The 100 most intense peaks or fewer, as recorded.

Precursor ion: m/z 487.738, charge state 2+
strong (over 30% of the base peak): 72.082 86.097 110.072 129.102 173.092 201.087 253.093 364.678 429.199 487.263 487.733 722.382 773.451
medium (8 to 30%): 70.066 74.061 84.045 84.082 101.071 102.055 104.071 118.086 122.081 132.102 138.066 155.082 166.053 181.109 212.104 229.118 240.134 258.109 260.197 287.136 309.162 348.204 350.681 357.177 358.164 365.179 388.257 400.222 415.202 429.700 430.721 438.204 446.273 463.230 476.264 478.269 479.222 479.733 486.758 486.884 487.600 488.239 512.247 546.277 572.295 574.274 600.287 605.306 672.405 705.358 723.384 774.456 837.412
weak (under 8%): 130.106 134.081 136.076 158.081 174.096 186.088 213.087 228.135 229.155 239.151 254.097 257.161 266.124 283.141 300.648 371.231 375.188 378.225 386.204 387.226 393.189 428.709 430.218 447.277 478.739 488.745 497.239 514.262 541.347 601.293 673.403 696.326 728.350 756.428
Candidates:
#1 HDPLHQEV, 99%
Calculated monoisotopic mass: 973.4617 Da; Matched intensity: 41%; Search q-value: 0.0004; Protein's organism: Homo sapiens; Stretches of unproven order: P3-L4
Peak annotations: 70.066 is imm. P; 72.082 is imm. V; 84.045 is imm. E-H2O; 86.097 is imm. L/I; 101.071 is imm. Q; 102.055 is imm. E; 110.072 is imm. H; 118.086 is y1; 229.118 is y2-H2O; 253.093 is b2; 254.097 is b2 13C; 300.648 is b5++; 348.204 is internal PLH; 357.177 is y3-H2O; 358.164 is y3-NH3; 364.678 is b6++; 365.179 is b6++ 13C; 375.188 is y3; 429.199 is b7++; 429.700 is b7++ 13C; 463.230 is b4; 476.264 is internal PLHQ; 479.222 is precursor-NH3++; 512.247 is y4; 572.295 is a5; 600.287 is b5; 601.293 is b5 13C; 605.306 is internal PLHQE; 705.358 is y6-NH3; 722.382 is y6; 723.384 is y6 13C; 728.350 is b6; 837.412 is y7

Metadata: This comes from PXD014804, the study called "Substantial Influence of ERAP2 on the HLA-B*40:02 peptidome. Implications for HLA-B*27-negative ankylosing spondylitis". The sample is from Homo sapiens. Experimental condition: strain: HMy2.C1R transfected with HLA-B*40:02; material: B lymphoblastoid cells; extract: HLA class I-bound peptides (W6/32 immunoaffinity, acid elution). Proteolytic digestion was not part of the sample preparation. The measurements used Q Exactive as the mass spectrometer and HCD for fragmentation.